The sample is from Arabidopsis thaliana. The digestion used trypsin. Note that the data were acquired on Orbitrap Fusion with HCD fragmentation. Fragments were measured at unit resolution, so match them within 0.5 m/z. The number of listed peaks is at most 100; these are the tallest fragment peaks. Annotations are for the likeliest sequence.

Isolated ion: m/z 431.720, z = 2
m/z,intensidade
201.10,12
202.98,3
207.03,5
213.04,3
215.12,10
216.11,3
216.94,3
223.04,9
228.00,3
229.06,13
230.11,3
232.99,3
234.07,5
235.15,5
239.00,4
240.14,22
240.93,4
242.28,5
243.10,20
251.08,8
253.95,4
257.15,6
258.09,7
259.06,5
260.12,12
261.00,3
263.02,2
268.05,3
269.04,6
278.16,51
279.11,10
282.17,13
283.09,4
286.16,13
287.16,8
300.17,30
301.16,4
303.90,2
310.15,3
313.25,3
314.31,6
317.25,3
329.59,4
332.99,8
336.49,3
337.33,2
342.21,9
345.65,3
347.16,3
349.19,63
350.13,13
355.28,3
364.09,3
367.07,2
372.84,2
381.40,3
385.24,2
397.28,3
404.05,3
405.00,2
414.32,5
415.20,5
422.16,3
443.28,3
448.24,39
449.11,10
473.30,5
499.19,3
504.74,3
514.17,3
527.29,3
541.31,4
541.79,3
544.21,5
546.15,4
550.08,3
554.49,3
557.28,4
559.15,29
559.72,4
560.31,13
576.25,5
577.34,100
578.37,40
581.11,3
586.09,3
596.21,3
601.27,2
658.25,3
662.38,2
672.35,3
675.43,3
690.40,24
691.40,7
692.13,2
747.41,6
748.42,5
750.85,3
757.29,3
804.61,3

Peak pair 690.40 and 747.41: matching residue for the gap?
The distance between the peaks is 57.01, which fits the residue mass of glycine (G), 57.02.

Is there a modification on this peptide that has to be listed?
No, nothing to report.

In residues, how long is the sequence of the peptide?
The peptide is 8 residues long.

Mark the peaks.
260.12  y2-18
278.16  y2
286.16  b3
349.19  y3
350.13  y3 isotope
415.20  b4
448.24  y4
449.11  y4 isotope
514.17  b5
577.34  y5
578.37  y5 isotope
672.35  y6-18
690.40  y6
691.40  y6 isotope
747.41  y7

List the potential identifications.
1. DGLEVAMK [99%]

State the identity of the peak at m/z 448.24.
For m/z 448.24, the assignment is y4: the last 4 residues (VAMK), charge 1+.

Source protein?
Protein ABC transporter 1, mitochondrial (ABC1, Q9SBB2), residues 316 to 323 (not unique: other genes encoding it, 2).

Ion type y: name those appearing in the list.
y2, y3, y4, y5, y6 and y7.